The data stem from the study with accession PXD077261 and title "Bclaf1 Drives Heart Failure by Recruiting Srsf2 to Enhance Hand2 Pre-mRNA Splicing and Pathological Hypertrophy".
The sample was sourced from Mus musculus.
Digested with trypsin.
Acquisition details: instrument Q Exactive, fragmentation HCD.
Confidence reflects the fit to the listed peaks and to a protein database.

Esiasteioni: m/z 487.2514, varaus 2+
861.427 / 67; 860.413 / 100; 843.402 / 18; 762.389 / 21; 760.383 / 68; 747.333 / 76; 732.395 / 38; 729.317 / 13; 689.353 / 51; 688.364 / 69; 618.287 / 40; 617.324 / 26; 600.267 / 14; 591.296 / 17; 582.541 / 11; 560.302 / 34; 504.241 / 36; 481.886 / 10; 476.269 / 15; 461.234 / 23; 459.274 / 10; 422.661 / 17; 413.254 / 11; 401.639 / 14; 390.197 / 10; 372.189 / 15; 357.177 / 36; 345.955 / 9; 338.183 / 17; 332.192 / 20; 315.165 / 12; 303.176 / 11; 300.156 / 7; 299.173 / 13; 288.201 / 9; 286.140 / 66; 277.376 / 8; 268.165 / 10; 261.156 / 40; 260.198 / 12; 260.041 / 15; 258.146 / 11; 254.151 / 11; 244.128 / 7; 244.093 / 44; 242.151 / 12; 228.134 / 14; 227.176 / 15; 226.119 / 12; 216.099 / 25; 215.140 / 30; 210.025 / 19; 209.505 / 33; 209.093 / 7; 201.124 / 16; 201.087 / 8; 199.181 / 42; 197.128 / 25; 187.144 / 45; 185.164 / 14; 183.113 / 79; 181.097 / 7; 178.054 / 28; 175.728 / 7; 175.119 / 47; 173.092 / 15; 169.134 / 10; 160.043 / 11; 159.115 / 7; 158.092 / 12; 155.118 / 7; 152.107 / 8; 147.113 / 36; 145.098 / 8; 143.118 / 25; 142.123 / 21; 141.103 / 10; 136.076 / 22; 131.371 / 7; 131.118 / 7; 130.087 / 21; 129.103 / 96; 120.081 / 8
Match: ID[Carbamidomethyl]ALNENK
Reliability: moderate
Next best: [Carbamidomethyl]-IDALNENK [very weak]
Protein: Beta-lactoglobulin (LGB, P02754)
Organism: Bos taurus
Neutral mass: 972.488 Da
Annotated peaks (top candidate): y1-18 (129.103), y1-17 (130.087), y1 (147.113), y2-17 (244.128), a2 (258.146), y2 (261.156), b2 (286.140), int ALN (299.173), y5-18^2+ (300.156), b3 (357.177), y3-18 (372.189), y3 (390.197), y4 (504.241), y5 (617.324), y6 (688.364), y7 (860.413)